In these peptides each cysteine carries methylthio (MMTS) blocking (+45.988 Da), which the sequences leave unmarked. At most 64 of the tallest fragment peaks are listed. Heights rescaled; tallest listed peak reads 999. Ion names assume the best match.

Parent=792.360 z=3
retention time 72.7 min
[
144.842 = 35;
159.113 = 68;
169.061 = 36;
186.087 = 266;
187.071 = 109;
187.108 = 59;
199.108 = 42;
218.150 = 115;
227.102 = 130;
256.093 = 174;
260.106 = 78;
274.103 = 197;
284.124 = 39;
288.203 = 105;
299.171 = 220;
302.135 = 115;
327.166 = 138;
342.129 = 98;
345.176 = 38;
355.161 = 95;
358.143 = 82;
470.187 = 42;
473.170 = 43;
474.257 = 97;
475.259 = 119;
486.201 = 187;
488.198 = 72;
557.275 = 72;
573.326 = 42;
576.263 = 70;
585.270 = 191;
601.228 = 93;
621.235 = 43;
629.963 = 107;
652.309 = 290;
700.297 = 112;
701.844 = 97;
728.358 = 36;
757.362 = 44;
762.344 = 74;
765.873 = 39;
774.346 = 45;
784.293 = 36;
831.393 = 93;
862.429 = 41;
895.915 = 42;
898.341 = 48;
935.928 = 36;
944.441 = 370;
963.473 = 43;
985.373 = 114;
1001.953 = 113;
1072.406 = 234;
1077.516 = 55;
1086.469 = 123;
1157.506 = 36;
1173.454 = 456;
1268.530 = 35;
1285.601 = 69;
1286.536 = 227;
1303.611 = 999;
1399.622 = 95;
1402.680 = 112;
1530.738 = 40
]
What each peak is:
159.113	int. SV-CO
169.061	b_2-H2O
187.071	b_2
187.108	int. SV
199.108	int. PE-CO
218.150	y_2
227.102	int. PE
256.093	b_3-H2O
260.106	int. MQ
274.103	b_3
284.124	int. DSV-H2O
302.135	int. DSV
342.129	int. DPE
355.161	b_4-H2O
358.143	int. PEM
470.187	b_5-H2O
473.170	int. DPEM
486.201	int. PEMQ
488.198	b_5
576.263	y_6
585.270	int. PEMQV
652.309	y_13++
701.844	y_14++
757.362	y_15-NH3++
765.873	y_15++
831.393	y_16++
862.429	y_9
895.915	y_17++
935.928	y_18-NH3++
944.441	y_18++
963.473	y_10
1001.953	y_19++
1077.516	y_11
1285.601	y_13-H2O
1303.611	y_13
1402.680	y_14
1530.738	y_15
Leading candidate: ADSVDPEMQVPENTASKGEGDAK
Conf.: firm
Explained intensity: 60%
Backbone bonds with an ion: 14 of 22
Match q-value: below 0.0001
Protein: Nuclear receptor corepressor 1 (Ncor1, Q60974)
Position in protein: 834-856
Protein's organism: Mus musculus
Precursor neutral mass: 2374.058 Da
Order taken from the database: A1-D2, P11-E12, A15-K17, G18-D21, A22-K23

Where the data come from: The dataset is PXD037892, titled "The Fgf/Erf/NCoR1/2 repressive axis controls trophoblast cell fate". Sample origin: Mus musculus. Recorded for this sample: strain: TSGFP trophoblast stem cell line; material: trophoblast stem cells; genotype: Tbl1x-3xFlag overexpression; treatment: PD0325901; dose: 3 µM; extract: anti-FLAG co-immunoprecipitation of nuclear extract, on-bead digest; method: Orbitrap Fusion Lumos. The peptides result from digestion with trypsin. Acquired with HCD fragmentation.